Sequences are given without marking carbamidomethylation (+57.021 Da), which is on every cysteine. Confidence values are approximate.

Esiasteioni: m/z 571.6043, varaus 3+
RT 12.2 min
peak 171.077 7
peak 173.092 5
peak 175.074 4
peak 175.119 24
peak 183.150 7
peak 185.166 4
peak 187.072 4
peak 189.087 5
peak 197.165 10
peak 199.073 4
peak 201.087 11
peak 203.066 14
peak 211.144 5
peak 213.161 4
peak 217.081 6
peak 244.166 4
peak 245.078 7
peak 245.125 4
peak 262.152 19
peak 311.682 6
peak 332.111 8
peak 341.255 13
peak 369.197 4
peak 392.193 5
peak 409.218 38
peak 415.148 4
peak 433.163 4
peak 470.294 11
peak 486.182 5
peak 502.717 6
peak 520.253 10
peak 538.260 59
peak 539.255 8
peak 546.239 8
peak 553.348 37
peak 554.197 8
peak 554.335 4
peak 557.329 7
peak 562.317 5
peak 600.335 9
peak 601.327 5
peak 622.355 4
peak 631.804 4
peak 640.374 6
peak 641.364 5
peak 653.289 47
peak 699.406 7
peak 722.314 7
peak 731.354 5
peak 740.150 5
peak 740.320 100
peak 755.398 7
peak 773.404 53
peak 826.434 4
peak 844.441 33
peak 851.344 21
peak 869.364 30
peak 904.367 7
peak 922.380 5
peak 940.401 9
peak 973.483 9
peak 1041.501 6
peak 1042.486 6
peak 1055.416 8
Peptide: KVIESTDAESDEFSR
P(correct): 0.99
Modifications: none | Elemental formula: C71H113N19O30 | Precursor error: +0.6 ppm | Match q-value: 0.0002 | Residues the ladder does not order: K1-I3, T6-D7
Ion assignments: y1 175.119; y2 262.152; y3 409.218; y4 538.260; y5 653.289; y6 740.320; y7 869.364; y8 940.401; b3 341.255; b4 470.294; b5 557.329; b7 773.404; b8 844.441; b9 973.483; y2-NH3 245.125; y3-NH3 392.193; y4-H2O 520.253; y6-H2O 722.314; y7-H2O 851.344; b2-NH3 211.144; b7-H2O 755.398; b8-H2O 826.434; internal ST-H2O 171.077; internal AE-CO 173.092; internal VI-CO 185.166; internal DA 187.072; internal ST 189.087; internal ES-H2O 199.073; internal AE 201.087; internal SD 203.066; internal VI 213.161; internal ES 217.081; internal DE 245.078; internal ESD 332.111

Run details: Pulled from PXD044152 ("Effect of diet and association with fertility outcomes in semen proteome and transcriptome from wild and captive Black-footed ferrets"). Organism(s): Mustela nigripes. Proteins were cut into peptides with trypsin.